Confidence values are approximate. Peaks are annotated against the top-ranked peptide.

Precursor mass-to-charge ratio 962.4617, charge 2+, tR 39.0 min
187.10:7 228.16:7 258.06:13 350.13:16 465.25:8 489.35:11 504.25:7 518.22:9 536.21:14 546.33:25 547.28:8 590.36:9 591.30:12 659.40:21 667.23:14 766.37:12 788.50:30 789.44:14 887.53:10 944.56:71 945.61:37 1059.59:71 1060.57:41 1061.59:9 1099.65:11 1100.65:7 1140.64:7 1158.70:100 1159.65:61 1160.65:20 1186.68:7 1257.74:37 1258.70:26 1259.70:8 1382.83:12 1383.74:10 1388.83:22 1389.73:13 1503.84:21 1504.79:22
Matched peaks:
187.10 b(2)
258.06 b(3)
489.35 y(5)
518.22 b(5)-H2O
536.21 b(5)
546.33 y(6)
547.28 y(6) isotope
659.40 y(7)
667.23 b(6)
766.37 b(7)
788.50 y(8)
789.44 y(8) isotope
887.53 y(9)
944.56 y(10)
945.61 y(10) isotope
1059.59 y(11)
1060.57 y(11) isotope
1140.64 y(12)-H2O
1158.70 y(12)
1159.65 y(12) isotope
1257.74 y(13)
1258.70 y(13) isotope
1388.83 y(14)
1389.73 y(14) isotope
1503.84 y(15)
1504.79 y(15) isotope
Candidate: ADAYDMVVN[+0.9840]GVELGGGSIR
Posterior probability: 0.98
Modifications: deamidation on N9
Theoretical neutral mass: 1922.9044 Da
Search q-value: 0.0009
Neutral mass: 1922.909 Da
Order not fixed by the main ion series: A1-D2, G15-R19

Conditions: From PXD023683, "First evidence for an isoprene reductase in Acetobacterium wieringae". Protein digestion was performed with trypsin. Which instrument and fragmentation? Orbitrap Fusion Lumos and HCD. Low-resolution MS/MS; allow 0.5 m/z on fragment masses.